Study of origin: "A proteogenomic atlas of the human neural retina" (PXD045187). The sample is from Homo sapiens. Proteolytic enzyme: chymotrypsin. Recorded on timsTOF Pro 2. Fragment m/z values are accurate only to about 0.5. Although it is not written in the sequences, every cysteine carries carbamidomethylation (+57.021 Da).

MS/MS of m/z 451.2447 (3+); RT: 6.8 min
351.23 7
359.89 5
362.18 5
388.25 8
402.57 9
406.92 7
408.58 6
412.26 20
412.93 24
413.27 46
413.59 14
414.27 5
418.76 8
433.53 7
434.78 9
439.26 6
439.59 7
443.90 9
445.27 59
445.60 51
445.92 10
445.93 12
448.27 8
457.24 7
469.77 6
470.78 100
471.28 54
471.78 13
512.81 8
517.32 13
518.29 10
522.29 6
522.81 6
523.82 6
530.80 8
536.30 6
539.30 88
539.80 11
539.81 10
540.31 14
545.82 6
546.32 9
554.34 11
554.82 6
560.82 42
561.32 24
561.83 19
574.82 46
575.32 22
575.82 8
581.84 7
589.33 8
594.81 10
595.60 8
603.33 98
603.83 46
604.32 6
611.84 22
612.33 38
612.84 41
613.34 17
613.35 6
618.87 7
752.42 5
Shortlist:
1) DGRQIRVDHAGK (prob. 0.99)
Mods: none
Molecular formula: C55H94N22O18
Precursor mass error: +0.5 ppm
Share of listed intensity explained: 39%
Backbone bonds with an ion: 6 of 11
Protein match: RNA-binding protein 3 (RBM3, P98179)
Taxon: Homo sapiens
Observed mass: 1350.712 Da
Peptide ends: one end was not made by the enzyme
Order not fixed by the main ion series: G2-Q4, I5-D8
Explained peaks: 412.26 [y(4)], 413.27 [b(7) 2+ or y(11) 3+], 445.27 [precursor-H2O 3+], 448.27 [y(8) 2+], 457.24 [b(4)], 470.78 [b(8) 2+], 539.30 [b(9) 2+], 574.82 [b(10) 2+], 603.33 [b(11) 2+], 618.87 [y(11) 2+]